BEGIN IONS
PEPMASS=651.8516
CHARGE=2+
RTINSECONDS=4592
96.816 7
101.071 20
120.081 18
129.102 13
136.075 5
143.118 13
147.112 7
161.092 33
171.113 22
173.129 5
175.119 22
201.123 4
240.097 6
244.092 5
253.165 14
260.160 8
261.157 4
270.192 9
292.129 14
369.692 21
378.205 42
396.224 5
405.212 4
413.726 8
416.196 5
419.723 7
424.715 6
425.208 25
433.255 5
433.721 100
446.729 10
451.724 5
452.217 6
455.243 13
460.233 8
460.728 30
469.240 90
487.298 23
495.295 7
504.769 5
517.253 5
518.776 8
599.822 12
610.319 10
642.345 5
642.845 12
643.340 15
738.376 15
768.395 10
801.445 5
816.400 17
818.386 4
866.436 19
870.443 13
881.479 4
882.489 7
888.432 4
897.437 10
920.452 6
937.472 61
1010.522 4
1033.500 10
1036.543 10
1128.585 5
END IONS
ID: LRYPGNDAIQR
Confidence: 90%
Formula: C56H91N19O17 | Theoretical neutral mass: 1301.6840 Da | Mass error: +3.5 ppm | Explained intensity: 19% | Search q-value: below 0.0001 | Observed mass: 1301.689 Da
Matched peaks:
  101.071 immonium Q
  136.075 immonium Y
  175.119 y1
  253.165 b2-17
  270.192 b2
  433.255 b3
  487.298 y4
  517.253 y9(2+)
  642.845 prec-18(2+)
  643.340 prec-17(2+)
  816.400 b7
  870.443 y8
  1033.500 y9
  1128.585 b10

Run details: Cleavage enzyme: trypsin. Fragment spectra were generated by HCD and measured on Q Exactive.